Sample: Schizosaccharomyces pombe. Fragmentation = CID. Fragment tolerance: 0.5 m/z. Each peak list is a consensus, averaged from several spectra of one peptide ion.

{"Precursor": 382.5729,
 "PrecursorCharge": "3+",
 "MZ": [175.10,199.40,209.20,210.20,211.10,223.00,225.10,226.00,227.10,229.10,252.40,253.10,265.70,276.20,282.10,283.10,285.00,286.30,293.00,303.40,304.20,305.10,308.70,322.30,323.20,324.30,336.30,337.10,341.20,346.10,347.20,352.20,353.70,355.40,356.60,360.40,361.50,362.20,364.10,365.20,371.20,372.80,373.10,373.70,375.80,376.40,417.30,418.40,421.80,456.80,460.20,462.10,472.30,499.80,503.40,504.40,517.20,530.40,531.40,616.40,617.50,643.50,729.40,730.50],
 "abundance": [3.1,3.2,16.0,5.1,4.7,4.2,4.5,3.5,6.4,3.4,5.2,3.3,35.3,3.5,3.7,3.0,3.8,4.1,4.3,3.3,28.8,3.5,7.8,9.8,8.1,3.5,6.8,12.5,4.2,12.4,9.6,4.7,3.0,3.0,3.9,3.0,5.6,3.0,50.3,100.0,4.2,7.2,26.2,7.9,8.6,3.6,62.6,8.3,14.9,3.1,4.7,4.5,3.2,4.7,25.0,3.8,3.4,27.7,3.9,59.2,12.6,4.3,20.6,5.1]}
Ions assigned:
  175.10 y1 +R
  503.40 y4 +KSL
  616.40 y5 +L
  365.20 y6 2+ +I
  417.30 b4
  209.20 b4 2+
  530.40 b5 +I
  265.70 b5 2+
  643.50 b6 +L
  322.30 b6 2+
  418.40 b4 13C
  504.40 y4 13C
  531.40 b5 13C
  617.50 y5 13C
Matches:
1. VPGYILKSLR	0.90
Modifications: none | Chemical formula: C54H92N14O13 | Calculated monoisotopic mass: 1144.6968 Da | Bonds covered: 4 of 9